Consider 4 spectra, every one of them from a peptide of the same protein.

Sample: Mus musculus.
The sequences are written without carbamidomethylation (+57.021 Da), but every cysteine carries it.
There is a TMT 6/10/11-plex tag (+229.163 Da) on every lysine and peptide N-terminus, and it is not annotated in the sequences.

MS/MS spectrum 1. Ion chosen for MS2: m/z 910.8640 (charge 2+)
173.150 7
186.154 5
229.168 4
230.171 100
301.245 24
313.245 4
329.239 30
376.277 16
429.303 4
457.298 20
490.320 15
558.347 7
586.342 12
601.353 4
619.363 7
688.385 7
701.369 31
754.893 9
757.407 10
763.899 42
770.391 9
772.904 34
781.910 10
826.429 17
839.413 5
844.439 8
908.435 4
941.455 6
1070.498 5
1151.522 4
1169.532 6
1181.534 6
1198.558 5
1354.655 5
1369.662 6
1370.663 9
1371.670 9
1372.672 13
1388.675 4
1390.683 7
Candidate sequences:
1. VQEDS(ph)S(ph)S(ph)ENK, high
Identified fragments: intact tag at 230.17; a1 at 301.25; b1 at 329.24; y1 at 376.28; a2 at 429.30; b2 at 457.30; y2 at 490.32; a3 at 558.35; b3 at 586.34; y3-H2O at 601.35; y3 at 619.36; y4-H3PO4 at 688.39; b4 at 701.37; b5-H3PO4 at 770.39

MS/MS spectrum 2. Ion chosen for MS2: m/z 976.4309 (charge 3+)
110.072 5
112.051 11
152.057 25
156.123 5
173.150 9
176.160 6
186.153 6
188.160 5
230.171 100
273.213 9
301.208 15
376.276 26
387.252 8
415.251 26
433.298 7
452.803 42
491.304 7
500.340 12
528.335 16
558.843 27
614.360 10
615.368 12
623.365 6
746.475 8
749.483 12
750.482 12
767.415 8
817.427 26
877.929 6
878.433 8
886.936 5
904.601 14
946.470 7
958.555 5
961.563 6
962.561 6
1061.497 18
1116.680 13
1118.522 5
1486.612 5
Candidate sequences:
1. ANLSSDEDGS(ph)S(ph)DDEPDGGGKK, high
Identified fragments: intact tag at 230.17; a1 at 273.21; b1 at 301.21; y1 at 376.28; a2 at 387.25; b2 at 415.25; y5^2 at 452.80; a3 at 500.34; b3 at 528.34; y7^2 at 558.84; y8-H2O^2 at 614.36; b4 at 615.37; y8^2 at 623.37; b6 at 817.43; y5 at 904.60; b7 at 946.47; b8 at 1061.50; y7 at 1116.68; b9 at 1118.52

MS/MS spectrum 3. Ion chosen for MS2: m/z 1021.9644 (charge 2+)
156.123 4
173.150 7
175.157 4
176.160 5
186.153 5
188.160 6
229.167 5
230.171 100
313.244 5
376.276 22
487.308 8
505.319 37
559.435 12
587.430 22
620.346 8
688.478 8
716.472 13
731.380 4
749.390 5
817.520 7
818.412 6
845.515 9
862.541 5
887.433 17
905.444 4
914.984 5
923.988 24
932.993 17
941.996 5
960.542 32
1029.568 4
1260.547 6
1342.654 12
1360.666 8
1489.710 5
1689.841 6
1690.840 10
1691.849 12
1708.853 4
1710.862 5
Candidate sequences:
1. KEEDS(ph)S(ph)EDEK, high
Identified fragments: intact tag at 230.17; y1 at 376.28; y2-H2O at 487.31; y2 at 505.32; a1 at 559.44; b1 at 587.43; y3 at 620.35; a2 at 688.48; b2 at 716.47; y4-H2O at 731.38; y4 at 749.39; a3 at 817.52; y5-H3PO4 at 818.41; b3 at 845.52; b4 at 960.54; b5-H3PO4 at 1029.57

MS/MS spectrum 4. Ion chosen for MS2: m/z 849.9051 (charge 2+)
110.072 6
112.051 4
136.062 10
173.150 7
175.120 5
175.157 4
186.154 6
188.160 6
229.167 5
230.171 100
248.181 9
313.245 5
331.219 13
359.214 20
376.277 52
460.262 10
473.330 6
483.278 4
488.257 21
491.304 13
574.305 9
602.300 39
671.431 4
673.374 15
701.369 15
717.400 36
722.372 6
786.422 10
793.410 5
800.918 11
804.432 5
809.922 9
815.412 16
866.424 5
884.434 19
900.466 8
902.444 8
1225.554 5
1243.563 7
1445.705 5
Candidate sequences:
1. EENVNS(ph)PEDK, high
Identified fragments: intact tag at 230.17; a1 at 331.22; b1 at 359.21; y1 at 376.28; a2 at 460.26; b2 at 488.26; y2 at 491.30; a3 at 574.31; b3 at 602.30; a4 at 673.37; b4 at 701.37; y4 at 717.40; y5-H3PO4 at 786.42; precursor-H3PO4^2 at 800.92; b5 at 815.41; b6-H3PO4 at 884.43; y6-H3PO4 at 900.47; b9-H3PO4 at 1225.55

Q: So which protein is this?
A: Transcriptional regulator ATRX (Atrx, Q61687).